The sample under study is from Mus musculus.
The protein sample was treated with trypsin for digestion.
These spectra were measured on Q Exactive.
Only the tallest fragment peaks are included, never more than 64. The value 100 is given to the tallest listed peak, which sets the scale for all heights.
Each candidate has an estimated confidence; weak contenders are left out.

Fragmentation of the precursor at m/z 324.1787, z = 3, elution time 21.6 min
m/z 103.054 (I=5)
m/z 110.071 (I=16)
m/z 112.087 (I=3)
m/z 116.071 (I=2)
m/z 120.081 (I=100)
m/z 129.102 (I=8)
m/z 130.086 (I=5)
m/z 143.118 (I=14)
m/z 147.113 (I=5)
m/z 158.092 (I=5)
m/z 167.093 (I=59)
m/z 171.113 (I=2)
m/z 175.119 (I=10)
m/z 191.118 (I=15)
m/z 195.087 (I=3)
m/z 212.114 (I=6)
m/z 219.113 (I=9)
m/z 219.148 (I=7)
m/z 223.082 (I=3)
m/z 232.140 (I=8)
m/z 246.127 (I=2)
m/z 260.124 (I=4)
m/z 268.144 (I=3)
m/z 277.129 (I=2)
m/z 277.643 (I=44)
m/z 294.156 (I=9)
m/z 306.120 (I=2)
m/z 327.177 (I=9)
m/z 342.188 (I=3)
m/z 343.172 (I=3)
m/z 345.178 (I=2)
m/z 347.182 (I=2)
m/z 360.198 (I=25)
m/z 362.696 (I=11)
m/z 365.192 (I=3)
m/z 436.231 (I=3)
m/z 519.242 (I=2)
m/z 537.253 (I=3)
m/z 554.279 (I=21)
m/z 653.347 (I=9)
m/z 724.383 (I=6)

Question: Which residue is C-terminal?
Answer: Arginine, i.e. R.

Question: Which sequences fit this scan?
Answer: VFAVH[+57.0215]QGR
Confidence: 90%

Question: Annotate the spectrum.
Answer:
110.071,immonium H
112.087,immonium R-NH3
120.081,immonium F
143.118,int. AV-CO
158.092,y1-NH3
171.113,int. AV
175.119,y1
191.118,int. FA-CO
219.113,int. FA
219.148,a2
232.140,y2
277.643,y4²⁺
294.156,int. VH[+57.0215]
327.177,y5²⁺
342.188,y3-H2O
343.172,y3-NH3
360.198,y3
362.696,y6²⁺
365.192,int. AVH[+57.0215]
436.231,y7²⁺
537.253,y4-NH3
554.279,y4
653.347,y5
724.383,y6

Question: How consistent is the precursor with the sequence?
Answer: That is an error of -0.2 ppm, since the calculated m/z is 324.1788.